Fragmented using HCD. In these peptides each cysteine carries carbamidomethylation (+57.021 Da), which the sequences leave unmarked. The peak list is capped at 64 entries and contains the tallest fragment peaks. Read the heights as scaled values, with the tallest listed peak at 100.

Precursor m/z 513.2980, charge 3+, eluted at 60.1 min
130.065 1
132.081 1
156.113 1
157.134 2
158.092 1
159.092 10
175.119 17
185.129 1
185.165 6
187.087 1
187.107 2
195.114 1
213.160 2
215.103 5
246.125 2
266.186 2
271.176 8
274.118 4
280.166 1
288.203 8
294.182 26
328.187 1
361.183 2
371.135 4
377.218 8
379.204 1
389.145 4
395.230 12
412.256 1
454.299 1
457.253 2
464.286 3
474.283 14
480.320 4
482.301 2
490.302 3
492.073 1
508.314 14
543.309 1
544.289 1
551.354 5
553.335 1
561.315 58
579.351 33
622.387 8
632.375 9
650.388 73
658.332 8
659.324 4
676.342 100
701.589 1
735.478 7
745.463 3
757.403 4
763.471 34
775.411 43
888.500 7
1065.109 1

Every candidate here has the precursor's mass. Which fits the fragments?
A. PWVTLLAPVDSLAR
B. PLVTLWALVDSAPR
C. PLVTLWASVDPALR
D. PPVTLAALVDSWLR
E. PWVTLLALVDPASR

Option: D; peptide: PPVTLAALVDSWLR. The number of matched b and y ions is 1 for A, 1 for B, 2 for C, 14 for D and 1 for E.

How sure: secure, 99%
Peak annotations:
- 157.134: internal-LA-CO
- 158.092: y1-NH3
- 159.092: imm(W)
- 175.119: y1
- 185.129: internal-LA
- 185.165: internal-LV-CO
- 187.107: internal-VD-CO
- 195.114: b2
- 213.160: internal-LV
- 215.103: internal-VD
- 246.125: internal-SW-CO
- 266.186: a3
- 271.176: y2-NH3
- 274.118: internal-SW
- 288.203: y2
- 294.182: b3
- 328.187: internal-LVD
- 371.135: internal-DSW-H2O
- 377.218: b4-H2O
- 379.204: y6-H2O²⁺
- 389.145: internal-DSW
- 395.230: b4
- 457.253: y3-NH3
- 474.283: y3
- 480.320: a5
- 482.301: internal-PVTLA
- 490.302: b5-H2O
- 508.314: b5
- 543.309: y4-H2O
- 544.289: y4-NH3
- 551.354: a6
- 553.335: internal-PVTLAA
- 561.315: y4
- 579.351: b6
- 632.375: b7-H2O
- 650.388: b7
- 658.332: y5-H2O
- 676.342: y5
- 735.478: a8
- 745.463: b8-H2O
- 757.403: y6-H2O
- 763.471: b8
- 775.411: y6
- 888.500: y7